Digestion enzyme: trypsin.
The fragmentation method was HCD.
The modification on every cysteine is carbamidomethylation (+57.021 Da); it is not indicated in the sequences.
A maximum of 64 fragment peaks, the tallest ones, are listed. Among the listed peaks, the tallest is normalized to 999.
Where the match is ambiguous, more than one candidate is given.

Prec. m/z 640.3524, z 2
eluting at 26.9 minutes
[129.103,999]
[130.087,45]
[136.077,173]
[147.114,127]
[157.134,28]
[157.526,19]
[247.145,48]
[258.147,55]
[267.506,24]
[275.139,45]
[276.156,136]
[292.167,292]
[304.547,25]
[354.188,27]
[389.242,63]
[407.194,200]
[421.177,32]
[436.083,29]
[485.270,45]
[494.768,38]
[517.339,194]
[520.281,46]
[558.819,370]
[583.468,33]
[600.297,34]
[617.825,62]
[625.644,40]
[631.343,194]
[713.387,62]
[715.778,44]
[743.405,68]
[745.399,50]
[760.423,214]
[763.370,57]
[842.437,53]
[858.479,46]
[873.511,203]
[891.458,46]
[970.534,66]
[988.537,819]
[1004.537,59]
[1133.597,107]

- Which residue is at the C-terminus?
  K = lysine.

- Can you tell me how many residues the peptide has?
  It has 10 residues.

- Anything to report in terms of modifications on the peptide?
  No, there is none to report.

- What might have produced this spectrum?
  {"YKDIQDKLEK": "99%"}

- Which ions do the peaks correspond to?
  y1-H2O = 129.103, y8 = 988.537, y9++ = 558.819, b2 = 292.167, y6 = 760.423, y7 = 873.511, b3 = 407.194, prec-H2O++ = 631.343, y4 = 517.339, imm Y = 136.077, y2 = 276.156, y1 = 147.114, b9 = 1133.597, y6-NH3 = 743.405, y8-H2O = 970.534, y3 = 389.242, b8 = 1004.537, b6 = 763.370, y2-H2O = 258.147, b7 = 891.458, b4 = 520.281, y1-NH3 = 130.087, b2-NH3 = 275.139, y8++ = 494.768

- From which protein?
  Structural maintenance of chromosomes protein 6 (SMC6, Q96SB8), residues 325 to 334.